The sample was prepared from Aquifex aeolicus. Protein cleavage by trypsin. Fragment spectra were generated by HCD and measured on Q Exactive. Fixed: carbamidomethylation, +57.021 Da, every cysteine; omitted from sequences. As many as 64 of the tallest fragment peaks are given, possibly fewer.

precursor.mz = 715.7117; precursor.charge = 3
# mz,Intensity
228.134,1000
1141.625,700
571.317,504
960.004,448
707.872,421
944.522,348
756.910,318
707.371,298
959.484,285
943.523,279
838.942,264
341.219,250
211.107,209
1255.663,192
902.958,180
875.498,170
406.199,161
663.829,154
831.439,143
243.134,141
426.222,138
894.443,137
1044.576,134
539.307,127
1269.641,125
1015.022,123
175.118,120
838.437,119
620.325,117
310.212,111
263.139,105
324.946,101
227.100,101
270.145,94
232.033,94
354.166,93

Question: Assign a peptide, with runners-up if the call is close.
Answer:
1. VQLEYVSANPTGPLHLGHGR | almost certain

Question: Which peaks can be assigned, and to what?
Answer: {"y1": 175.118, "y4": 426.222, "y5": 539.307, "y9": 943.523, "y10": 1044.576, "y11": 1141.625, "y11++": 571.317, "y12": 1255.663, "y14++": 707.371, "y15++": 756.910, "y16++": 838.437, "y17++": 902.958, "b2": 228.134, "b3": 341.219, "y17-NH3++": 894.443, "y19-NH3++": 1015.022, "b2-NH3": 211.107, "internal-LE": 243.134, "internal-YV": 263.139, "internal-LEY": 406.199, "y14++ 13C": 707.872}

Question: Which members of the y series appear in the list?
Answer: y1, y4, y5, y9, y10, y11, y12, y14, y15, y16 and y17.

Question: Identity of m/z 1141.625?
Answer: The peak at m/z 1141.625 is assigned to y11, which represents the last 11 residues (PTGPLHLGHGR), charge 1+.

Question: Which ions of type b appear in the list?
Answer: b2 and b3.